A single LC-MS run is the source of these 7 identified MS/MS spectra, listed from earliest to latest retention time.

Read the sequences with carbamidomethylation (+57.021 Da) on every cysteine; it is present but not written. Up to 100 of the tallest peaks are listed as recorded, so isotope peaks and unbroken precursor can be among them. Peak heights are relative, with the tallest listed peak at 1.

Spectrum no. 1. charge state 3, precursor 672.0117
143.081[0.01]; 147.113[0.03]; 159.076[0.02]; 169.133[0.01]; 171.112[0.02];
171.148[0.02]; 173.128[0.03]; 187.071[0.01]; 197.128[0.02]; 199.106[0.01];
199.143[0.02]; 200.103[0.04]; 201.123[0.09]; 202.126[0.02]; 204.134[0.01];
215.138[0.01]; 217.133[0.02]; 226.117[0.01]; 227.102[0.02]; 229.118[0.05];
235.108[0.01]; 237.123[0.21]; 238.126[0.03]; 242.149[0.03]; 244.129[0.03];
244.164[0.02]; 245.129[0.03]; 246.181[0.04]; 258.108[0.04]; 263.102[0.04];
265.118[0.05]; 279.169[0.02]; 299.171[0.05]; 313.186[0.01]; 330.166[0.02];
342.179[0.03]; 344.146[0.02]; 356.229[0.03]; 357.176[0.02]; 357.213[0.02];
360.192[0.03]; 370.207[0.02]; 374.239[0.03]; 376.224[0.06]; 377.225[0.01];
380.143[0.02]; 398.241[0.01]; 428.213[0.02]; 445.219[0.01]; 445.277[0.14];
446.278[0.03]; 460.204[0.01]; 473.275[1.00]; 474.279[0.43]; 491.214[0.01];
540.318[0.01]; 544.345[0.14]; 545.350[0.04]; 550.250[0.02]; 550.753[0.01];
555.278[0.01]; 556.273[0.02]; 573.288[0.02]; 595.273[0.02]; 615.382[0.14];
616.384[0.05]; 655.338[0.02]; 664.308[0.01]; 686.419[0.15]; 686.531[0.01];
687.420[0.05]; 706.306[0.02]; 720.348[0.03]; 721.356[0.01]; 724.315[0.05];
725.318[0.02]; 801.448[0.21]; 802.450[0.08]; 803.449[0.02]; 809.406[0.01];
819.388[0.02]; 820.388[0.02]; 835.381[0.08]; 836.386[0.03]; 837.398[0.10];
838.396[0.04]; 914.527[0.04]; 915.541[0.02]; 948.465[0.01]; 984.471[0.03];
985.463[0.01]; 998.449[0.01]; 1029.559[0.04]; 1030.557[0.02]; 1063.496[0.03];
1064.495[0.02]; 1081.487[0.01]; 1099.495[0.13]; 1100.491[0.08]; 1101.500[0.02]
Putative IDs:
#1 TYDKSELFDLDAAVAQVK selected as M+1 [0.99]
Backbone bonds with an ion: 15 of 17
Residues whose order the peaks leave open: T1-Y2, K4-S5
Assignments:
y(8)	801.448
a(2)	237.123
y(7)	686.419
y(5)	544.345
y(4)	445.277
y(6)	615.382
b(9)	1099.495
b(7)	837.398
int(DL-28)	201.123
y(8) 13C	802.450
b(9) 13C	1100.491
int(DL)	229.118
int(VAQ)	299.171
b(6)	724.315
y(6) 13C	616.384
y(7) 13C	687.420
b(2)	265.118
y(10)	1029.559
int(FD)	263.102
y(2)	246.181
b(7) 13C	838.396
int(AQ)	200.103
y(5) 13C	545.350
int(DAA)	258.108
y(9)	914.527
b(8)	984.471
a(2) 13C	238.126
y(3)	374.239
int(DK)	244.129
y(4) 13C	446.278
y(3)-18	356.229
int(AAV)	242.149
y(1)	147.113
int(DLD)	344.146
b(3)	380.143
y(8) 13C2	803.449
b(9)^2	550.250
y(10) 13C	1030.557
b(9) 13C2	1101.500
int(DAAV)	357.176
int(AV)	171.112
int(AVAQ)	370.207
b(6) 13C	725.318
b(15)^2	820.388
y(3)-17	357.213
b(6)-18	706.306
int(DL-28) 13C	202.126
int(DA-28)	159.076
b(5)	595.273
int(SEL)	330.166
b(7)-18	819.388
b(9)^2 13C	550.753
a(7)	809.406
int(FD-28)	235.108
b(4)-17	491.214
int(VAQV)	398.241
int(AA)	143.081
int(DKSE)	460.204
int(AAVA)	313.186
b(9)-18	1081.487
b(11)^2	664.308
int(DA)	187.071

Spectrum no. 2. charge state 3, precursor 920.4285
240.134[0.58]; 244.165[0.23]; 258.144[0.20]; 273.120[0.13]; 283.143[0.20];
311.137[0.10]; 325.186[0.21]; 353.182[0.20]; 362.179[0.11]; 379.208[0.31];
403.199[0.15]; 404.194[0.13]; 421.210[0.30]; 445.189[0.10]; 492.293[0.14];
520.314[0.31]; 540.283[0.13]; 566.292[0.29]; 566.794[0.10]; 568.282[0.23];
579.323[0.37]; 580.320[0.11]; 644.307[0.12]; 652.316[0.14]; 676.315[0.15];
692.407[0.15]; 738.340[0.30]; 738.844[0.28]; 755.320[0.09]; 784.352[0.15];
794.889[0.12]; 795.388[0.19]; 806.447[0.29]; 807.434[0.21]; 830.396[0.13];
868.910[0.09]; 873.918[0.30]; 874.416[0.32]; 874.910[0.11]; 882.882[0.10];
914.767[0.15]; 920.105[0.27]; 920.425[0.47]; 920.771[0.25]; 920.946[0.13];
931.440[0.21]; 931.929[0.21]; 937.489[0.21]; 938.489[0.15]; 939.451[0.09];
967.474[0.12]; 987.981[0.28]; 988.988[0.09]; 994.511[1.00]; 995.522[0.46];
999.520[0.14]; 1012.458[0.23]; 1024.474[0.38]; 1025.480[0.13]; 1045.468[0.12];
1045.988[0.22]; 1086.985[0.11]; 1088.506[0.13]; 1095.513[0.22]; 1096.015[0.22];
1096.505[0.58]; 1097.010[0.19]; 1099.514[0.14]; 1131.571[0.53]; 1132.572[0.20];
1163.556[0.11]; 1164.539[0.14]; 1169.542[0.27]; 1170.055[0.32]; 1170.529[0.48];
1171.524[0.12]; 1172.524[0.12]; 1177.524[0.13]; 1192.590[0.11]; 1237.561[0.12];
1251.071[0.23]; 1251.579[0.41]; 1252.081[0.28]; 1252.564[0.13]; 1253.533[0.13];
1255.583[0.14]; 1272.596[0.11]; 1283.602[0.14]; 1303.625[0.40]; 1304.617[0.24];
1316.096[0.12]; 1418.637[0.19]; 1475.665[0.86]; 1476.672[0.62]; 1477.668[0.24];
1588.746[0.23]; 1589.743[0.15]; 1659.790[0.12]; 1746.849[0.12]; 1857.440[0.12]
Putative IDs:
#1 KEYFTDLDSAIGDGDHGMNLSIGFR selected as M+1 [0.95]
Backbone bonds with an ion: 20 of 24
Residues whose order the peaks leave open: K1-E2, G14-D15, G23-R25
Assignments:
y(9)	994.511
y(14)	1475.665
y(14) 13C	1476.672
b(2)-18	240.134
y(10)	1131.571
b(10)	1170.529
y(9) 13C	995.522
y(23)^2 13C	1251.579
y(12)	1303.625
y(5)	579.323
y(17)^2 13C	874.416
y(3)	379.208
b(3)	421.210
y(17)^2	873.918
y(14)^2	738.340
y(10)^2	566.292
y(7)	806.447
y(19)^2	987.981
y(14)^2 13C	738.844
y(23)^2 13C2	1252.081
y(22)^2	1169.542
y(14) 13C2	1477.668
y(12) 13C	1304.617
y(23)^2	1251.071
y(15)	1588.746
b(4)	568.282
b(8)	1012.458
y(18)^2	931.440
y(8)	937.489
b(2)	258.144
y(10) 13C	1132.572
int(YF-28)	283.143
y(15)^2 13C	795.388
y(13)	1418.637
b(6)	784.352
y(8) 13C	938.489
y(6)	692.407
b(3)-18	403.199
y(15) 13C	1589.743
y(4)	492.293
y(12)^2	652.316
b(9)	1099.514
b(11)	1283.602
y(16)^2	830.396
a(4)	540.283
b(10) 13C	1171.524
y(20)^2	1045.468
y(17)	1746.849
b(10) 13C2	1172.524
y(16)	1659.790
y(15)^2	794.889
y(3)-17	362.179
y(21)-18^2	1086.985
y(17)^2 13C2	874.910
y(10)^2 13C	566.794
int(YF)	311.137
b(16)^2	882.882
int(TDLD)	445.189

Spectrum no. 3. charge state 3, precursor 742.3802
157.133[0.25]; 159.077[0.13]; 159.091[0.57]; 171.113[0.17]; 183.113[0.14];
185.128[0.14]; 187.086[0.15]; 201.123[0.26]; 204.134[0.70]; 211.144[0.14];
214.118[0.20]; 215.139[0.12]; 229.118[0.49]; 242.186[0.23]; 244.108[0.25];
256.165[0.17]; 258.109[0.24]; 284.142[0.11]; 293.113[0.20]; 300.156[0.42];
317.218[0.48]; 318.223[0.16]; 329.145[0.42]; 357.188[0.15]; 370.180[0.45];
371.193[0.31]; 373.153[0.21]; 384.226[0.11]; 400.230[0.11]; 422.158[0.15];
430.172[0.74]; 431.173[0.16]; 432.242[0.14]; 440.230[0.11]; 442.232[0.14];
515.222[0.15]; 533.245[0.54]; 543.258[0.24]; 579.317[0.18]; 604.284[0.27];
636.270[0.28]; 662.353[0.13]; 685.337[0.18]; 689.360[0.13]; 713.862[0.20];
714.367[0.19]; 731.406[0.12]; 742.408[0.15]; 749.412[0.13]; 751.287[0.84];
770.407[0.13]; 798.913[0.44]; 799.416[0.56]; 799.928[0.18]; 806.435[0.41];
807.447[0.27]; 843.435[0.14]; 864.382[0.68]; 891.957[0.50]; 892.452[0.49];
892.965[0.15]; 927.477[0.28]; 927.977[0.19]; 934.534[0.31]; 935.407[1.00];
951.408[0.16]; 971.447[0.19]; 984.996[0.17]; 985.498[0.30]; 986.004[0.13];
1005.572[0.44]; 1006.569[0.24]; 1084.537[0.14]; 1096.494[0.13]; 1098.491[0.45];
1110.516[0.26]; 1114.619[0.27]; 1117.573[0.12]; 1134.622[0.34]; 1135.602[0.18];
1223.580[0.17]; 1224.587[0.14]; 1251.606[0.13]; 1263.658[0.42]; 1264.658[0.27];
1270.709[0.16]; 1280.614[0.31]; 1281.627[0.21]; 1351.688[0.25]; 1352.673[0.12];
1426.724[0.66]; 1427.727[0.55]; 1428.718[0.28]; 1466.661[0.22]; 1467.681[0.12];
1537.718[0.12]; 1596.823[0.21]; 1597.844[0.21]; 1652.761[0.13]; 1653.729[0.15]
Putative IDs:
#1 AAIDAWGIYEEAKGGIFDLKG selected as M+1 [0.99]
Backbone bonds with an ion: 16 of 20
Residues whose order the peaks leave open: A1-I3, G15-I16, K20-G21
Assignments:
int(DAWG)	430.172
y(2)	204.134
y(13)	1426.724
W immonium	159.091
y(15)^2 13C	799.416
y(13) 13C	1427.727
y(16)^2	891.957
y(16)^2 13C	892.452
y(3)	317.218
y(15)^2	798.913
y(10)	1005.572
int(AID)	300.156
y(12)	1263.658
y(8)	806.435
y(11)	1134.622
y(9)	934.534
b(4)	371.193
y(18)^2 13C	985.498
y(17)^2	927.477
y(12) 13C	1264.658
y(10) 13C	1006.569
int(DAW)	373.153
y(15)	1596.823
y(13)^2	713.862
y(13)^2 13C	714.367
y(17)^2 13C	927.977
y(5)	579.317
b(7)	685.337
y(18)^2	984.996
b(3)	256.165
int(DAWG) 13C	431.173
y(3) 13C	318.223
int(YEE)	422.158
b(5)	442.232
y(4)	432.242
y(7)	749.412
y(18)^2 13C2	986.004
y(14)^2	770.407
y(11)-17	1117.573
y(7)-18	731.406

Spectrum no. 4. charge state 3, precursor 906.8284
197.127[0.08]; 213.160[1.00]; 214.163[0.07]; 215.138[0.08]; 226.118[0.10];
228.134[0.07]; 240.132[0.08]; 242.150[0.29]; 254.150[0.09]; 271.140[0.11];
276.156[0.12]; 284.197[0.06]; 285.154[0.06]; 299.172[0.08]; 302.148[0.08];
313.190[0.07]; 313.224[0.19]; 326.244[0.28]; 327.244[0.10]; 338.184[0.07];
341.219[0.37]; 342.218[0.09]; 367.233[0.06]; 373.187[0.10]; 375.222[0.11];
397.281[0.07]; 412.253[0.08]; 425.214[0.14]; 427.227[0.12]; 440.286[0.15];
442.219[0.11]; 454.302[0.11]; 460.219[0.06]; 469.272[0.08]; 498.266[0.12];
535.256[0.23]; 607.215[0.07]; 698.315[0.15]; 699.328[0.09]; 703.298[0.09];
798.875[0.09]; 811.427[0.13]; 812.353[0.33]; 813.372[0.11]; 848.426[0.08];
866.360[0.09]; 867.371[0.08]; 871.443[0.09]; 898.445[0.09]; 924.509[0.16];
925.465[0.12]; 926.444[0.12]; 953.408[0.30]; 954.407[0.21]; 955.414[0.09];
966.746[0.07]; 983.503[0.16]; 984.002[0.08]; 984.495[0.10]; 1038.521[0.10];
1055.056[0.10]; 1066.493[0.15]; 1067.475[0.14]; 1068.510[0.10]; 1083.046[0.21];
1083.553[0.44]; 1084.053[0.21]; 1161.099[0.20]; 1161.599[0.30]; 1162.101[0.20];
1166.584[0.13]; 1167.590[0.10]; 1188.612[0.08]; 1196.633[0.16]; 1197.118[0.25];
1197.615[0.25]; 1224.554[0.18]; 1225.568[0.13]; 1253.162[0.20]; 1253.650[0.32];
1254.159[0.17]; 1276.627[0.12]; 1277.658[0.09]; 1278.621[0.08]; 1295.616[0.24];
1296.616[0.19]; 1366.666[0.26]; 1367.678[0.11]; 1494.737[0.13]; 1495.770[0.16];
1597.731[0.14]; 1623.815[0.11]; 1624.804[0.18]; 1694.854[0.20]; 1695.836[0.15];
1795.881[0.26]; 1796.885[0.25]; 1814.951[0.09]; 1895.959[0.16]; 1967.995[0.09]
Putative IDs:
#1 IVLAGVGAAAVTAEKAEQLINYCVEK selected as M+1 [0.99]
Backbone bonds with an ion: 19 of 25
Residues whose order the peaks leave open: I1-V2, G7-A9, A10-V11, E25-K26
Assignments:
b(2)	213.160
y(20)^2 13C	1083.553
int(LIN)	341.219
y(6)	812.353
y(22)^2 13C	1161.599
int(QL)	242.150
b(3)	326.244
y(15)	1795.881
y(11)	1366.666
y(15) 13C	1796.885
y(10)	1295.616
y(4)	535.256
y(20)^2 13C2	1084.053
y(20)^2	1083.046
y(22)^2	1161.099
y(24)^2	1253.162
y(22)^2 13C2	1162.101
y(14)	1694.854
y(10) 13C	1296.616
y(23)^2	1196.633
y(17)^2	983.503
y(5)	698.315
y(12)	1494.737
y(9)	1166.584
y(2)	276.156
y(13)	1623.815
y(3)	375.222
y(11) 13C	1367.678
int(GAAA)	271.140
b(5)	454.302
y(9) 13C	1167.590
y(8)	1038.521
y(17)^2 13C2	984.495
b(3) 13C	327.244
int(LIN) 13C	342.218
y(15)^2	898.445
b(25)-17^2	1277.658
y(17)^2 13C	984.002
int(VGAA)	299.172
y(10)-17	1278.621
int(IN)	228.134
b(2) 13C	214.163
b(4)	397.281
int(AGVG)	285.154
int(VLA)	284.197

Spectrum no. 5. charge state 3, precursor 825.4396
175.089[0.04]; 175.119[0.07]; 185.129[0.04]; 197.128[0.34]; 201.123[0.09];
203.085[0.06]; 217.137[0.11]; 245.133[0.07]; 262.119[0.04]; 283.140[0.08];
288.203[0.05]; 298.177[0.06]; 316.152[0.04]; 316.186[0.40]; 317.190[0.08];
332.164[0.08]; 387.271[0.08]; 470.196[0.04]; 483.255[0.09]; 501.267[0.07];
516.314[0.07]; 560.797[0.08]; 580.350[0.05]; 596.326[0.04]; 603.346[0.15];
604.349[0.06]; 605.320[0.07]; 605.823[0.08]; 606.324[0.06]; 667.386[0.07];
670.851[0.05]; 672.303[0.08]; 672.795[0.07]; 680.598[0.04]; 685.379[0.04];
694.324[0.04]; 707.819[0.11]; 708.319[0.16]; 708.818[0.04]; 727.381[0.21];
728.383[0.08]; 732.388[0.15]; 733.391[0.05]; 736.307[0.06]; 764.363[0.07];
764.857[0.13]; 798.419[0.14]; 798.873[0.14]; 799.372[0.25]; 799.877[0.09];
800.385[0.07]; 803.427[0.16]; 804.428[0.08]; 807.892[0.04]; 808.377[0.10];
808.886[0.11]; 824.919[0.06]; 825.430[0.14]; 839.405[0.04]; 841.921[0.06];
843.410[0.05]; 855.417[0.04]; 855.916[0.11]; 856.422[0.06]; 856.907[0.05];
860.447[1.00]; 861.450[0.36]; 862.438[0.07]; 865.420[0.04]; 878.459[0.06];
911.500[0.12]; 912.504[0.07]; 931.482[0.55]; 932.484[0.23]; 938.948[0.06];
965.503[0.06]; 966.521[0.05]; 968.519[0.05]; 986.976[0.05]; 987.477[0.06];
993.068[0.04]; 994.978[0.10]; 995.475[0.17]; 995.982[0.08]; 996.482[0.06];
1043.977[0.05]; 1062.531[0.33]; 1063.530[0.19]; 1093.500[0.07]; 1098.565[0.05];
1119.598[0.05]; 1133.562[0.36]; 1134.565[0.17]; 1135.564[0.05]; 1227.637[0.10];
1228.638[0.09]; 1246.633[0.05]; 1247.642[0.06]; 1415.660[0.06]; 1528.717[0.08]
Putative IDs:
#1 MISPQGIAIGTSAIAMAGAESEVLR selected as M+1 [0.90]
Backbone bonds with an ion: 18 of 24
Residues whose order the peaks leave open: M1-I2, P4-I7, T11-A13
Assignments:
y(8)	860.447
y(9)	931.482
y(8) 13C	861.450
y(11)	1133.562
y(10)	1062.531
y(9) 13C	932.484
b(7)	727.381
y(10) 13C	1063.530
y(11) 13C	1134.565
y(7)	803.427
y(5)	603.346
y(6)	732.388
b(8)	798.419
b(9)	911.500
a(2)	217.137
b(13)	1227.637
int(IS)	201.123
b(13) 13C	1228.638
b(7) 13C	728.383
b(3)	332.164
y(3)	387.271
int(PQG)	283.140
y(7) 13C	804.428
y(1)	175.119
b(2)	245.133
b(9) 13C	912.504
y(4)	516.314
int(ISP)	298.177
int(AM)	203.085
y(5) 13C	604.349
y(6) 13C	733.391
y(2)	288.203
y(11) 13C2	1135.564
b(10)	968.519
int(SEV)	316.152
int(AM-28)	175.089
int(IA)	185.129

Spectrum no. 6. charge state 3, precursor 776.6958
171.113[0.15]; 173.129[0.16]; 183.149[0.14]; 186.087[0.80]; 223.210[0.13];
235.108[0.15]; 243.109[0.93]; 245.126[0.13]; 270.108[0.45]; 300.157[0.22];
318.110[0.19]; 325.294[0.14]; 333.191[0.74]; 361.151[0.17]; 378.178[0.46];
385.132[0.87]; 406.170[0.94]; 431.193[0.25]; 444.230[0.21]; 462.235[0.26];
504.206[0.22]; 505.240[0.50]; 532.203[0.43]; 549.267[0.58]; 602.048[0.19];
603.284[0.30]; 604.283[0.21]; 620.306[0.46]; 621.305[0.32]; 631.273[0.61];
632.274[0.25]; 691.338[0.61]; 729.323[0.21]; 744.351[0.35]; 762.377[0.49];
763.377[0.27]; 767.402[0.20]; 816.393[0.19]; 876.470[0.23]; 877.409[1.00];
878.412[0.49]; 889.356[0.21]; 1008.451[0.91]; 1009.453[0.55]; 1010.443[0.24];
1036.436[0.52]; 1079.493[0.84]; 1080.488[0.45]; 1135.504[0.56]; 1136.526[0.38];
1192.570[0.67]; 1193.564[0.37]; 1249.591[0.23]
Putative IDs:
#1 NAGYVPGDDFVLAMDAAASEWK selected as M+1 [0.99]
Backbone bonds with an ion: 14 of 21
Residues whose order the peaks leave open: N1-A2, P6-F10, L12-A13, W21-K22
Assignments:
y(8)	877.409
b(4)	406.170
b(3)	243.109
y(9)	1008.451
int(PGDD)	385.132
b(2)	186.087
y(2)	333.191
y(11)	1192.570
y(6)	691.338
int(PGDDFV)	631.273
y(4)	549.267
b(11)	1135.504
y(9) 13C	1009.453
b(10)	1036.436
b(5)	505.240
y(7)	762.377
y(8) 13C	878.412
y(5)	620.306
a(4)	378.178
int(PGD)	270.108
int(PGDDF)	532.203
y(11) 13C	1193.564
y(5) 13C	621.305
y(7) 13C	763.377
y(3)	462.235
int(PGDDFV) 13C	632.274
int(LAMD)	431.193
int(AMD)	318.110

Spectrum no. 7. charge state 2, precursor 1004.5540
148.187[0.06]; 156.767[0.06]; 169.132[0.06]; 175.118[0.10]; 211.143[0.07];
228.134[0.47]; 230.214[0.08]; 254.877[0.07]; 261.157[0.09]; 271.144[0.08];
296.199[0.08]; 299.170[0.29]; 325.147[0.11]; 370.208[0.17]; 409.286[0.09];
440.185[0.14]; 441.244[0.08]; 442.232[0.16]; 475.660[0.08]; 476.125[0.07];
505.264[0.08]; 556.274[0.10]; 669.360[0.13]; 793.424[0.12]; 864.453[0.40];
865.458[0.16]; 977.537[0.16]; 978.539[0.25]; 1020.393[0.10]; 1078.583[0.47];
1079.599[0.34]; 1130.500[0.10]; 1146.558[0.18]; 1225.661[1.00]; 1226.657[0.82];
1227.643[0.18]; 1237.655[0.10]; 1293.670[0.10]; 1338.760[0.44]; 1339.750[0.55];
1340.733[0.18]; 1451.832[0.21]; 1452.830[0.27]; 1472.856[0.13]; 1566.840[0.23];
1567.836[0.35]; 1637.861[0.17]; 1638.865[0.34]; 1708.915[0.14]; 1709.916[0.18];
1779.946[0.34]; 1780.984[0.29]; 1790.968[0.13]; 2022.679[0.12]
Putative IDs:
#1 VQAAADLLFTIANYLVER selected as M+1 [0.99]
Backbone bonds with an ion: 12 of 17
Residues whose order the peaks leave open: V1-Q2, N13-E17
Assignments:
y(10)	1225.661
y(10) 13C	1226.657
b(2)	228.134
y(9)	1078.583
y(11)	1338.760
y(7)	864.453
y(13) 13C	1567.836
y(14) 13C	1638.865
y(16)	1779.946
b(3)	299.170
y(12) 13C	1452.830
y(8) 13C	978.539
y(13)	1566.840
y(12)	1451.832
y(15) 13C	1709.916
y(14)	1637.861
b(4)	370.208
y(8)	977.537
y(7) 13C	865.458
y(15)	1708.915
b(7)	669.360
y(6)	793.424
b(6)	556.274
y(1)	175.118
int(LF)	261.157
int(YLVE)	505.264
b(5)	441.244

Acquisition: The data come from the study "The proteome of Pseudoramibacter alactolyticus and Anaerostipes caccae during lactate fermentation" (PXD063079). Species listed for the study: Anaerostipes caccae and Pseudoramibacter alactolyticus. The sample: material: cells; time: mid-exponential phase. The protease used was trypsin. Data were collected with HCD fragmentation on Q Exactive.